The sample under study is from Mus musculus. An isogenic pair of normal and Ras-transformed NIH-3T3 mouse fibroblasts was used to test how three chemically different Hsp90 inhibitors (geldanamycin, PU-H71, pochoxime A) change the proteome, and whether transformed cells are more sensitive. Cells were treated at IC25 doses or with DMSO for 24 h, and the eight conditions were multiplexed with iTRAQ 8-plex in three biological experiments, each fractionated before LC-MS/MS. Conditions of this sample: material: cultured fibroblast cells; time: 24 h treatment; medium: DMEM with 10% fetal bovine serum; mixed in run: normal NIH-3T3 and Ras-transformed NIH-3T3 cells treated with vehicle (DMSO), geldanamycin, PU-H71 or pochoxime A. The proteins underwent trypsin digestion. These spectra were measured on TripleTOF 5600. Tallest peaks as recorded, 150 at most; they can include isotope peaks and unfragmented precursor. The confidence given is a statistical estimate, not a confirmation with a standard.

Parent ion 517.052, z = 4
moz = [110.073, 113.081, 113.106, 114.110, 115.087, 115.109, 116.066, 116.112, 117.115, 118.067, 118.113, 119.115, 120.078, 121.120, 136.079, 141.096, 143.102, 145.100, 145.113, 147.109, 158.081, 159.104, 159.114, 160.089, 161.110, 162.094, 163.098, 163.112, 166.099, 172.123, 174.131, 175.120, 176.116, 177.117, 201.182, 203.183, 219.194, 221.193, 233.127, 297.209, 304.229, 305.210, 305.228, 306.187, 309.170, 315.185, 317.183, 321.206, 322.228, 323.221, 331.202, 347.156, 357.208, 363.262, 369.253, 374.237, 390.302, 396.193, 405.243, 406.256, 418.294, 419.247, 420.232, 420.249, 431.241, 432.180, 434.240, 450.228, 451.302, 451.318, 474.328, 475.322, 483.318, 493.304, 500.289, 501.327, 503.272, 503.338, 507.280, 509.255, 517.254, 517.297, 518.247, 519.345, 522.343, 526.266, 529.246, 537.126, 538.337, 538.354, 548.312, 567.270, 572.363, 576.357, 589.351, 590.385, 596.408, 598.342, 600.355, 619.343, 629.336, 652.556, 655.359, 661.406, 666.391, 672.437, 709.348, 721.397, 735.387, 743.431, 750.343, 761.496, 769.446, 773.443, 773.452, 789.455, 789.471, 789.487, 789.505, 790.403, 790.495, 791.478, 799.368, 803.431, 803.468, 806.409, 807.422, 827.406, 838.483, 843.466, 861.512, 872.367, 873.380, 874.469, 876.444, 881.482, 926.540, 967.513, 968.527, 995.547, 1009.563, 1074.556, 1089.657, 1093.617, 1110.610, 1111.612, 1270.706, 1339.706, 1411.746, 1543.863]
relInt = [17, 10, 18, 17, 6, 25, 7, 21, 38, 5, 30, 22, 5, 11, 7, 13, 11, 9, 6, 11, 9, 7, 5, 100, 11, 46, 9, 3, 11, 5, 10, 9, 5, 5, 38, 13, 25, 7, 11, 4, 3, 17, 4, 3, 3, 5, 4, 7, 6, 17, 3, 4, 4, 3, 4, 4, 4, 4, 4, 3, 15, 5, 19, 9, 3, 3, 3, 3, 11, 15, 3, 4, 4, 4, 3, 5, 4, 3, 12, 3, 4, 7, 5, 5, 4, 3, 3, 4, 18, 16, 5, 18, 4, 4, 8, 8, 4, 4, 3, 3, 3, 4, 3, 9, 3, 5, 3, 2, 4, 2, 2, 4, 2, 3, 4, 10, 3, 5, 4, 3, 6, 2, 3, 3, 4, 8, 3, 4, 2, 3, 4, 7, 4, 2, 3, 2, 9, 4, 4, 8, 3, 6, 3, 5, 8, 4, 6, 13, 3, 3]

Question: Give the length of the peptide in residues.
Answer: Residues: 15.

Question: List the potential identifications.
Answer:
#1 (+304.21)-ITAAQHSVTGSAVSK(+304.21) - 0.99

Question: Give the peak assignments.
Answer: 451.318: y1, 538.354: y2, 418.294: b1, 519.345: b2, 590.385: b3, 661.406: b4, 789.487: b5, 926.540: b6, 507.280: b7²⁺, 1270.706: b10, 501.327: b2-H2O, 572.363: b3-H2O, 995.547: b7-H2O, 548.312: b8-NH3²⁺, 598.342: b9-H2O²⁺, 1339.706: b11-H2O, 1411.746: b12-NH3, 390.302: a1, 110.073: imm(H), 305.210: intact tag, 113.106: reporter, 114.110: reporter, 115.109: reporter, 116.112: reporter, 117.115: reporter, 118.113: reporter, 119.115: reporter, 121.120: reporter

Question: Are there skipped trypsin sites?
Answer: Count: 0.

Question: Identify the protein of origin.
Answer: Phosphatidylinositol-binding clathrin assembly protein (Picalm, Q7M6Y3), residues 10 to 24.

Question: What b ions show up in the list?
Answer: b1, b2, b3, b4, b5, b6, b7 and b10.

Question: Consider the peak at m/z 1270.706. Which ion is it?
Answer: It is b10 at m/z 1270.706: the first 10 residues (ITAAQHSVTG), charge 1+.